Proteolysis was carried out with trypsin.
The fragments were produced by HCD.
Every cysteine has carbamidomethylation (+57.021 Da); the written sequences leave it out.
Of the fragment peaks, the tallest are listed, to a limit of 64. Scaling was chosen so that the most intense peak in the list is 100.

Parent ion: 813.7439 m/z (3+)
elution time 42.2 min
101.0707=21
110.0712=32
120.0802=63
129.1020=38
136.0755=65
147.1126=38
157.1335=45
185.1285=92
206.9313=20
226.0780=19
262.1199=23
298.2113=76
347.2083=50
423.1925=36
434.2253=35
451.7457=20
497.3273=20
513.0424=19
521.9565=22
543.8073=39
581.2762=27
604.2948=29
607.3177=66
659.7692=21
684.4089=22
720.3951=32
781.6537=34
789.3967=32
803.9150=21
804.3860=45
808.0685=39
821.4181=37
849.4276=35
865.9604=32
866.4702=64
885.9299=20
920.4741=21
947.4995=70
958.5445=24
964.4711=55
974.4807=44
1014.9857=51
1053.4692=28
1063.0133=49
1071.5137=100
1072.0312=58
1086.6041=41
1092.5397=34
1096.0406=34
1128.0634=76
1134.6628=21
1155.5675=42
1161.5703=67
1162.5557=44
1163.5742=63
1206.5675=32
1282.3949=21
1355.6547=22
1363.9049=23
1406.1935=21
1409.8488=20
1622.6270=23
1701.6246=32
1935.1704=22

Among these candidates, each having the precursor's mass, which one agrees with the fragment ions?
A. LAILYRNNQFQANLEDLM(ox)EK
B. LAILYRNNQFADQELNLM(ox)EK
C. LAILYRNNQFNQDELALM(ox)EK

Candidate C.

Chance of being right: 0.99
Assigned peaks:
mz,ion
101.0707,imm Q
120.0802,imm F
129.1020,y1-H2O
136.0755,imm Y
147.1126,y1
157.1335,a2
185.1285,b2
262.1199,FN internal
298.2113,b3
423.1925,y3
543.8073,b9(2+)
607.3177,y5
720.3951,y6
808.0685,precursor-NH3(3+)
849.4276,y7
958.5445,b8
964.4711,y8
1014.9857,y16(2+)
1063.0133,y17-NH3(2+)
1071.5137,y17(2+)
1086.6041,b9
1092.5397,y9
1128.0634,y18(2+)
1163.5742,y19(2+)
1206.5675,y10